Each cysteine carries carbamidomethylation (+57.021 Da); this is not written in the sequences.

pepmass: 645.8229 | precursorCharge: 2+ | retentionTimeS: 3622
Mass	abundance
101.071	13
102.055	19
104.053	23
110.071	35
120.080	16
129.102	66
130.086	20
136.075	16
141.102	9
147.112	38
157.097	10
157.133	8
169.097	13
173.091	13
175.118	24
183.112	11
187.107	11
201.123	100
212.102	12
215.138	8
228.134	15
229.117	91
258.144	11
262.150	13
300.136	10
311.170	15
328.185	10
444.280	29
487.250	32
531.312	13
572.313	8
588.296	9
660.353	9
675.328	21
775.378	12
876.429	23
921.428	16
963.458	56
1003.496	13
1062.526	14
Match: DLVSTDESPSLK
Confidence: 0.99
PTMs: none
Precursor error: -3.0 ppm
Intensity explained: 59%
Order taken from the database: D1-L2, P9-L11
Marked peaks: 102.055 imm E; 129.102 y1-H2O; 130.086 y1-NH3; 147.112 y1; 169.097 int. VS-H2O; 187.107 int. VS; 201.123 a2; 229.117 b2; 328.185 b3; 444.280 y4; 531.312 y5; 660.353 y6; 775.378 y7; 876.429 y8; 963.458 y9; 1062.526 y10

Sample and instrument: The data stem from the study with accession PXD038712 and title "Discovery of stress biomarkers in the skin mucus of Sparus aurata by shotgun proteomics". Sample: Sparus aurata. Experimental condition: material: skin mucus; treatment: hypoxia. Digestion protease: trypsin. The peptides were measured on Q Exactive.